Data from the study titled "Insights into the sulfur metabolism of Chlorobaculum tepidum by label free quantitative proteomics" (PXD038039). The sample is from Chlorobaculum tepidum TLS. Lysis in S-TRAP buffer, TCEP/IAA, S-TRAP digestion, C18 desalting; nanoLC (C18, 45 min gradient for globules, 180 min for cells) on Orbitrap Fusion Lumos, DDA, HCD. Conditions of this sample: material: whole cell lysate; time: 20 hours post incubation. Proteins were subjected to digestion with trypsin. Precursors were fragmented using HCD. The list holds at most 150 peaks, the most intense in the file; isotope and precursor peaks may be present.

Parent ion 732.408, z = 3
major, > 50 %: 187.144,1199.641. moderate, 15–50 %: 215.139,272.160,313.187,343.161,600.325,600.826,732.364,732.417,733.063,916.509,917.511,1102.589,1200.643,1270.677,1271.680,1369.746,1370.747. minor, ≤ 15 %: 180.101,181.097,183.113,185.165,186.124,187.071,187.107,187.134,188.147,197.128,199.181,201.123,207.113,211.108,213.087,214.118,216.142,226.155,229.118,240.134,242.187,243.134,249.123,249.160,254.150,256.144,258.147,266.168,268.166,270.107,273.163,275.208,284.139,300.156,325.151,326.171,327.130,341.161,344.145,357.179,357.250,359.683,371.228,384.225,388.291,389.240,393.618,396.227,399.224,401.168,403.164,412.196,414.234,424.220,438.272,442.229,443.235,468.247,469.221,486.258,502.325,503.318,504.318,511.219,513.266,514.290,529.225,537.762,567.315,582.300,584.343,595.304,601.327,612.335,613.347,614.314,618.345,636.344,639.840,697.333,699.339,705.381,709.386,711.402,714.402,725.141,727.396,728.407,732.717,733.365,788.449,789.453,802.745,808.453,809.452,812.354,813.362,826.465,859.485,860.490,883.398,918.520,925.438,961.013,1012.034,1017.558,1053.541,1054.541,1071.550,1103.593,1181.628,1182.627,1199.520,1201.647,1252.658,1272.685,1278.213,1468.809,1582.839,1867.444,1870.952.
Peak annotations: 275.208 y(2), 388.291 y(3), 503.318 y(4), 618.345 y(5), 788.449 y(7), 859.485 y(8), 916.509 y(9), 1102.589 y(10), 1199.641 y(11), 600.325 y(11) 2+, 1270.677 y(12), 1369.746 y(13), 1468.809 y(14), 215.139 b(2), 272.160 b(3), 514.290 b(5), 727.396 b(7), 826.465 b(8), 714.402 y(6)-NH3, 1181.628 y(11)-H2O, 1252.658 y(12)-H2O, 197.128 b(2)-H2O, 254.150 b(3)-H2O, 709.386 b(7)-H2O, 808.453 b(8)-H2O, 187.144 a(2), 186.124 internal VN-CO, 201.123 internal EV-CO, 211.108 internal EV-H2O, 214.118 internal VN, 229.118 internal EV, 242.187 internal LK, 243.134 internal IE, 256.144 internal PW-CO, 268.166 internal VAP, 284.139 internal PW, 300.156 internal GIE, 313.187 internal VNV, 325.151 internal EVN-H2O, 341.161 internal PWG, 343.161 internal EVN, 344.145 internal IDD, 357.179 internal AGID, 384.225 internal NVVA, 399.224 internal GIEV, 401.168 internal GIDD, 412.196 internal APWG, 442.229 internal EVNV, 469.221 internal PWGAG, 582.300 internal PWGAGI, 188.147 a(2) 13C, 216.142 b(2) 13C, 273.163 b(3) 13C, 443.235 internal EVNV 13C, 504.318 y(4) 13C, 600.826 y(11) 2+ 13C, 601.327 y(11) 2+ 13C2, 789.453 y(7) 13C, 809.452 b(8)-H2O 13C, 860.490 y(8) 13C, 917.511 y(9) 13C, 918.520 y(9) 13C2, 1103.593 y(10) 13C, 1182.627 y(11)-H2O 13C, 1200.643 y(11) 13C, 1201.647 y(11) 13C2, 1271.680 y(12) 13C, 1272.685 y(12) 13C2, 1370.747 y(13) 13C
Putative peptide: TLGIEVNVVAPWGAGIDDLKK - high
Monoisotopic mass: 2194.1998 Da
Intensity explained: 71%
Backbone bonds with an ion: 15 of 20
From protein: Light-independent protochlorophyllide reductase subunit B (bchB, Q9F715)
Order not fixed by the main ion series: T1-L2, I4-E5, V6-N7, G15-I16